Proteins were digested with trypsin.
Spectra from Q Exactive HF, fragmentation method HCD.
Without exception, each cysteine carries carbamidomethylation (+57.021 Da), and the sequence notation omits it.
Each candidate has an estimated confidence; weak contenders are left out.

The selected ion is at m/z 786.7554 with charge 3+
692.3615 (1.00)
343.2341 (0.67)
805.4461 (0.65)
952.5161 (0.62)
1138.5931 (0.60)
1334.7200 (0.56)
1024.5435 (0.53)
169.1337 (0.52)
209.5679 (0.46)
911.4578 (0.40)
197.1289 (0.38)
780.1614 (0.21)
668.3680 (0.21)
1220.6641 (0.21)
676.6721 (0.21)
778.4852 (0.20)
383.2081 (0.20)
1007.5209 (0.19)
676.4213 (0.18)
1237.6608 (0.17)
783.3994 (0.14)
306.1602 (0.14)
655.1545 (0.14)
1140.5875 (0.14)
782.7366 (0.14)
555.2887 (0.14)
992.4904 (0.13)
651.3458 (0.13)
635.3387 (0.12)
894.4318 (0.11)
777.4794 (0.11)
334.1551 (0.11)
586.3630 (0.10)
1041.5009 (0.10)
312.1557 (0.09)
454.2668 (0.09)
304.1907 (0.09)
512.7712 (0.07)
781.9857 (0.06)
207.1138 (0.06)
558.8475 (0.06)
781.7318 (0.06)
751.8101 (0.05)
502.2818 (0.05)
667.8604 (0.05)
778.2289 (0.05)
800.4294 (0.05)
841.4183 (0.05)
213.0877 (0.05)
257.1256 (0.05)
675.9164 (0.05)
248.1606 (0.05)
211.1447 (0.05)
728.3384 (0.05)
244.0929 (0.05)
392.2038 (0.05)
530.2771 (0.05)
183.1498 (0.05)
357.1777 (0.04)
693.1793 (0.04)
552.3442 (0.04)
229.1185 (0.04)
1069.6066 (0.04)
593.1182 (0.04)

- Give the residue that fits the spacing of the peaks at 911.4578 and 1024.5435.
  Difference 113.0857, in line with leucine or isoleucine (L/I) (residue mass 113.0841).

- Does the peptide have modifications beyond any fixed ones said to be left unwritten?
  The answer is no.

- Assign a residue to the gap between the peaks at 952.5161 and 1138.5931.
  gap=186.0770; residue=tryptophan (W); residue mass=186.0793

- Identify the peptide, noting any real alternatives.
  LAQQNLDQLPVWFLGYEPVK [99%]

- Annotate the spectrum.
  y3 343.2341
y5 635.3387
y6 692.3615
y7 805.4461
y8 952.5161
y9 1138.5931
y10 1237.6608
y11 1334.7200
y11^2+ 667.8604
b5 555.2887
b6 668.3680
b7 783.3994
b8 911.4578
b9 1024.5435
b11 1220.6641
y4-H2O 454.2668
b6-NH3 651.3458
b8-NH3 894.4318
b9-NH3 1007.5209
int PV-CO 169.1337
int LP-CO 183.1498
int PV 197.1289
int LP 211.1447
int LD 229.1185
int DQ 244.0929
int QQ 257.1256
int WF-CO 306.1602
int WF 334.1551
int LDQ 357.1777
int PVW 383.2081
int PVWF 530.2771

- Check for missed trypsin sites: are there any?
  No missed sites.